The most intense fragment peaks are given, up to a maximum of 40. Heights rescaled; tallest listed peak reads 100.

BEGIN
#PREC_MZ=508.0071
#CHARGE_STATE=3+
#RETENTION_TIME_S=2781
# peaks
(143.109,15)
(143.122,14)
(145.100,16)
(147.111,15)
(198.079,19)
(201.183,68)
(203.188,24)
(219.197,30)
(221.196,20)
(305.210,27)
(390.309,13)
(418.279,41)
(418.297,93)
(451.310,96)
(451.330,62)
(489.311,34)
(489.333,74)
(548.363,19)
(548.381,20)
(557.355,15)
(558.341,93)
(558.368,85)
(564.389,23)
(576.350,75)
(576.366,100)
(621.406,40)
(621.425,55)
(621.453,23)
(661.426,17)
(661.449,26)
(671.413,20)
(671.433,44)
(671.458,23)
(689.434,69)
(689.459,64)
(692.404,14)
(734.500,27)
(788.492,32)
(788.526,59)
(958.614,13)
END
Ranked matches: {"[+304.2054]-LASIVLGIK[+304.2054]": 0.99}
Share of listed intensity explained: 41%; Backbone bonds with an ion: 8 of 8; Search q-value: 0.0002; Order not fixed by the main ion series: none
Fragment assignments:
mz,ion
451.310,y_1
621.425,y_3
734.500,y_4
418.297,b_1
489.333,b_2
576.366,b_3
689.459,b_4
788.526,b_5
958.614,b_7
671.433,b_4-H2O
390.309,a_1
548.363,a_3

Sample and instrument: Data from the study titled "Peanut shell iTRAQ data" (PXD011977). Organism of origin: Arachis hypogaea. Recorded for this sample: run type: fraction series; material: shell; extract: high-pH reversed-phase peptide fraction; itraq channels: mixed treatment conditions. Proteolysis: trypsin. Spectra were acquired on TripleTOF 5600.